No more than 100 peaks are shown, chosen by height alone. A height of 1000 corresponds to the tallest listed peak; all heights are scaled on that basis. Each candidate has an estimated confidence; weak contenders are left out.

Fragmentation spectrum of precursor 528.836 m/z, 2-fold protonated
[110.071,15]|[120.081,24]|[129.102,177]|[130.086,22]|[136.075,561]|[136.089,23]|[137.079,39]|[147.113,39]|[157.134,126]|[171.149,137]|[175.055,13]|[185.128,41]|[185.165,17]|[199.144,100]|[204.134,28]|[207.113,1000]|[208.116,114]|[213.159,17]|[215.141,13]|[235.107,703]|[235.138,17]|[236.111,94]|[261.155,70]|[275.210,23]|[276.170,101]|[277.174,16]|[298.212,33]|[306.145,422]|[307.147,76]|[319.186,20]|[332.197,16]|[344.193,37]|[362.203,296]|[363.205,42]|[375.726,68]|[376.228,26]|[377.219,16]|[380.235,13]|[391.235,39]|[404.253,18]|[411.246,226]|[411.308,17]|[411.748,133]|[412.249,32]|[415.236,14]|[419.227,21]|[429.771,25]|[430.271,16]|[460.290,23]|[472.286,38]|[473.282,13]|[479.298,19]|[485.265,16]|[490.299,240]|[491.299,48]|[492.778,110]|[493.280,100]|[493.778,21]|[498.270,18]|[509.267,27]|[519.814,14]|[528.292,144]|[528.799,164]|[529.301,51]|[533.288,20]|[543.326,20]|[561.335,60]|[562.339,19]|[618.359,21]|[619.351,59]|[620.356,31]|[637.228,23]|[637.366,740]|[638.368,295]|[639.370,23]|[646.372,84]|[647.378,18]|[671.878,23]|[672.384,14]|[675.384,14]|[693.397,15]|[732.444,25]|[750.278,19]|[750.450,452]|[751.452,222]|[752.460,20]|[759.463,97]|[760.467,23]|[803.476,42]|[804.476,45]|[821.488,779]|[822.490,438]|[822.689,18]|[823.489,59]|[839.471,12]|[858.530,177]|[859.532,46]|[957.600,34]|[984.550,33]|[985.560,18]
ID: VVVLLEEKK
Match confidence: good, 90%
Bond coverage: 8 of 8; Taxon: Akkermansia muciniphila; Precursor neutral mass: 1055.657 Da; Order not shown by the fragments: none
Fragment assignments: 147.11 y1; 275.21 y2; 404.25 y3; 533.29 y4; 646.37 y5; 759.46 y6; 380.24 y6^2; 858.53 y7; 429.77 y7^2; 957.60 y8; 479.30 y8^2; 199.14 b2; 298.21 b3; 129.10 y1-H2O; 130.09 y1-NH3; 171.15 a2; 430.27 y7^2 isotope; 647.38 y5 isotope; 760.47 y6 isotope; 859.53 y7 isotope

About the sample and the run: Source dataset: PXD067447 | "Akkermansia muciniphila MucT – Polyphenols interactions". The sample was sourced from Akkermansia muciniphila ATCC BAA-835. Conditions of this sample: strain: MucT (ATCC BAA-835); material: cells; medium: basal medium; treatment: vehicle control; time: 21 h. Enzyme: trypsin. Tandem mass spectra were obtained on Orbitrap Exploris 480 by means of HCD fragmentation.